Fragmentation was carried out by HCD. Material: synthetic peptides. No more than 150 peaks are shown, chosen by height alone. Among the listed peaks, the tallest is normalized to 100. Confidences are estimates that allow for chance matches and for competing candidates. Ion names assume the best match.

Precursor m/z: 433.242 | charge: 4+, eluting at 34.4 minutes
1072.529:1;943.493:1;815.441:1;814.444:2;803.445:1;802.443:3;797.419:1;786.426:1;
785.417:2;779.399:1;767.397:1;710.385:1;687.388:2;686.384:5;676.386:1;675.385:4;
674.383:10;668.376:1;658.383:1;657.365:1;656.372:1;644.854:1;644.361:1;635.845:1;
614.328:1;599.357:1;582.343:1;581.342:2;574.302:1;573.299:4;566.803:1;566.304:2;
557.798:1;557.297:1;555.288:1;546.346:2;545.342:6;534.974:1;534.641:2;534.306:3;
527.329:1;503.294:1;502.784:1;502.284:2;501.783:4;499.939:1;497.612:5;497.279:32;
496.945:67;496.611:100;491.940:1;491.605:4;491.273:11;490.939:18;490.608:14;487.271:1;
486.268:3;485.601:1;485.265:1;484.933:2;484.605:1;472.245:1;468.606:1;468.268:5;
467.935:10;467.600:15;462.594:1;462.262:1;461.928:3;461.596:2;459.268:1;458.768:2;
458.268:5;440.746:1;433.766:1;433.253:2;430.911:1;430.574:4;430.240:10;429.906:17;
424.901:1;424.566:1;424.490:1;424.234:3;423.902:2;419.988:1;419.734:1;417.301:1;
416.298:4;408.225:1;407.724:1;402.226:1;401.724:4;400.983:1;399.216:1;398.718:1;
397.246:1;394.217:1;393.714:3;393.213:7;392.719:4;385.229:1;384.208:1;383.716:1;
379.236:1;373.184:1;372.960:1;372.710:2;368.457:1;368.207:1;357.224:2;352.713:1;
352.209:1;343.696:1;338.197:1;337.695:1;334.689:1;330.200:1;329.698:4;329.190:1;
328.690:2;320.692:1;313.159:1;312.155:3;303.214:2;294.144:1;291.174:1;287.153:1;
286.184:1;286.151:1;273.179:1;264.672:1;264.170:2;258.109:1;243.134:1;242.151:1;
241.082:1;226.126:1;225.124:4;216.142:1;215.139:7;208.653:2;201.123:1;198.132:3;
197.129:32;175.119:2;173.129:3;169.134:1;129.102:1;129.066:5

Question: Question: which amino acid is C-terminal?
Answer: That is arginine (R).

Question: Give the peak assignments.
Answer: 175.119 y1, 303.214 y2, 416.298 y3, 208.653 y3^2+, 545.342 y4, 674.383 y5, 337.695 y5^2+, 802.443 y6, 401.724 y6^2+, 458.268 y7^2+, 501.783 y8^2+, 566.304 y9^2+, 644.361 y10^2+, 429.906 y10^3+, 467.600 y11^3+, 496.611 y12^3+, 372.710 y12^4+, 534.306 y13^3+, 400.983 y13^4+, 243.134 b2, 599.357 b5, 286.184 y2-17, 527.329 y4-18, 264.170 y4-18^2+, 656.372 y5-18, 328.690 y5-18^2+, 785.417 y6-17, 392.719 y6-18^2+, 393.213 y6-17^2+, 557.297 y9-18^2+, 635.845 y10-17^2+, 225.124 b2-18, 312.155 b3-18, 581.342 b5-18, 291.174 b5-18^2+, 710.385 b6-18, 797.419 b7-18, 215.139 a2, 173.129 IS-28 internal, 201.123 IS internal, 242.151 LQ internal, 258.109 QE internal, 286.151 RE internal, 357.224 SLR internal, 373.184 RES internal, 486.268 SLRE internal, 216.142 a2 M+1, 226.126 b2-18 M+1, 264.672 y4-18^2+ M+1, 313.159 b3-18 M+1, 329.190 y5-18^2+ M+1, 338.197 y5^2+ M+1, 372.960 y12^4+ M+1, 393.714 y6-17^2+ M+1, 394.217 y6-17^2+ M+2, 402.226 y6^2+ M+1, 417.301 y3 M+1, 430.240 y10^3+ M+1, 430.574 y10^3+ M+2, 430.911 y10^3+ M+3, 458.768 y7^2+ M+1, 459.268 y7^2+ M+2, 467.935 y11^3+ M+1, 468.268 y11^3+ M+2, 468.606 y11^3+ M+3, 487.271 SLRE internal M+1, 496.945 y12^3+ M+1, 497.279 y12^3+ M+2, 497.612 y12^3+ M+3, 502.284 y8^2+ M+1, 502.784 y8^2+ M+2, 534.641 y13^3+ M+1, 534.974 y13^3+ M+2, 546.346 y4 M+1, 557.798 y9-18^2+ M+1, 566.803 y9^2+ M+1, 582.343 b5-18 M+1, 675.385 y5 M+1, 676.386 y5 M+2, 786.426 y6-17 M+1, 803.445 y6 M+1

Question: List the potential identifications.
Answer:
  EISLRESLQEELKR [99%]